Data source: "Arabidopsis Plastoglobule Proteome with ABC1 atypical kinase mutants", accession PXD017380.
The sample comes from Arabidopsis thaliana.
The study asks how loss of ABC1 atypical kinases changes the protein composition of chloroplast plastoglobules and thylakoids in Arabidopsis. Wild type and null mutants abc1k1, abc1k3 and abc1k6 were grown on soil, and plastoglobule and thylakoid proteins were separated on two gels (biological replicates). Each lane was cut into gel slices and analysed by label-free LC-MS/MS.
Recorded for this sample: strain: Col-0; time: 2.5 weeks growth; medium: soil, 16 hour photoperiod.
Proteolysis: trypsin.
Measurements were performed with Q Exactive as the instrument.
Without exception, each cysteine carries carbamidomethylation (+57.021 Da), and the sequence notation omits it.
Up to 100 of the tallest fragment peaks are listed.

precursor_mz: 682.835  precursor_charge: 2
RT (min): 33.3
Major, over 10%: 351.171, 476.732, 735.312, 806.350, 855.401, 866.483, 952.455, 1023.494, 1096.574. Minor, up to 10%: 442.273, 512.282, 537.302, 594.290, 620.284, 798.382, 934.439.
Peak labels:
ion	m/z
y5	594.290
y7	798.382
y8	855.401
y9	952.455
y9++	476.732
y10	1023.494
y9-H2O	934.439
int(PGGFNF)	620.284
Proposed peptides:
1. NGGIAPGGFNFDAK [probable]
Mods: none
Chemical formula: C61H89N17O19
Theoretical neutral mass: 1363.6521 Da
Intensity explained: 71%
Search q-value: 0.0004